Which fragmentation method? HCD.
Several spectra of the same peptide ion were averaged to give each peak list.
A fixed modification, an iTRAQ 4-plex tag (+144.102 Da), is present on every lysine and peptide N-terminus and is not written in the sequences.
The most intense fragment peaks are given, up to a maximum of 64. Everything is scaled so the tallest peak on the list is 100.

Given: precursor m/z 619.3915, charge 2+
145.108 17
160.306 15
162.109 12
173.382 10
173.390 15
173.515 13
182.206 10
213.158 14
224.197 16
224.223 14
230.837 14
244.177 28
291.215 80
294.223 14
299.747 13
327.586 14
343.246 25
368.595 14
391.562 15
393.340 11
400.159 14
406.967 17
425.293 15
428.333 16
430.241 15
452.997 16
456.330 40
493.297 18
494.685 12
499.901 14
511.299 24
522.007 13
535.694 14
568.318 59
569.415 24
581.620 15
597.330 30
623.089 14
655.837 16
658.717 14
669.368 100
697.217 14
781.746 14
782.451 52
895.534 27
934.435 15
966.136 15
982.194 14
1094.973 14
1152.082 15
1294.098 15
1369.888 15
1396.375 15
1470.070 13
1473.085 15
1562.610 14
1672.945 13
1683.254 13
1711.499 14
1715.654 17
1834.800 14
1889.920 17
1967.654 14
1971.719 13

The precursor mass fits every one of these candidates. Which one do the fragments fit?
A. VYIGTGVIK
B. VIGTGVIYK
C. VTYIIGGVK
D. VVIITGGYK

Option D.

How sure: 0.99
Fragment matches: {"291.215": "y1+", "511.299": "y3+", "568.318": "y4+", "669.368": "y5+", "782.451": "y6+", "895.534": "y7+", "244.177": "b1+", "343.246": "b2+", "456.330": "b3+", "569.415": "b4+", "428.333": "a3+", "145.108": "whole tag"}